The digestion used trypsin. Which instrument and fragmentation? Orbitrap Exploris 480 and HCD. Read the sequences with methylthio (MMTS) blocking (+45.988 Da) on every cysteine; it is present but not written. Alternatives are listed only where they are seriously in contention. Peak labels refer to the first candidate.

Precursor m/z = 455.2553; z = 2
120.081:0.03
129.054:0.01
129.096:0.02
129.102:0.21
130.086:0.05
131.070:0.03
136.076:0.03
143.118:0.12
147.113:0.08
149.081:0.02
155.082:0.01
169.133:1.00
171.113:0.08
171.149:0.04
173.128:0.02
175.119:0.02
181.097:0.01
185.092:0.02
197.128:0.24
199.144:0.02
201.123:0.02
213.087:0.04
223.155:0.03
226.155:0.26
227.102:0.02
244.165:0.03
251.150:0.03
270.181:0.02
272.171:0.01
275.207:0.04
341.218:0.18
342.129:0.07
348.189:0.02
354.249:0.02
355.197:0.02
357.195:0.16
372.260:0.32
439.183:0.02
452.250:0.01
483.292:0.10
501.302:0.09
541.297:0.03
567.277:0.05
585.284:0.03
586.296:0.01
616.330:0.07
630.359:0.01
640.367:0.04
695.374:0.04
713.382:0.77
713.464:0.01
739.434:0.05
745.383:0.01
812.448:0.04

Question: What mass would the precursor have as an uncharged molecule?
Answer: The neutral mass is 908.496 Da, from (m/z − 1.00728) × 2.

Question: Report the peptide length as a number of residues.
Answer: The peptide has 8 residues.

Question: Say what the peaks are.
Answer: y1 +K at 147.113, y2 +K at 275.207, y3 +P at 372.260, y4 +E at 501.302, y5 +D at 616.330, y6 +P at 713.382, y6(2+) at 357.195, y7 +V at 812.448, b2 +PV at 197.128, y1-H2O at 129.102, y1-NH3 at 130.086, y3-H2O at 354.249, y4-H2O at 483.292, y6-H2O at 695.374, y6-H2O(2+) at 348.189, b7-H2O at 745.383, a2 at 169.133, PD-CO internal at 185.092, PD internal at 213.087, PK internal at 226.155, EP internal at 227.102, PDE internal at 342.129, EPK internal at 355.197, PDEP internal at 439.183, PDEPK internal at 567.277

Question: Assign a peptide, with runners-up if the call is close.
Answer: PVPDEPKK
Estimated probability: 0.99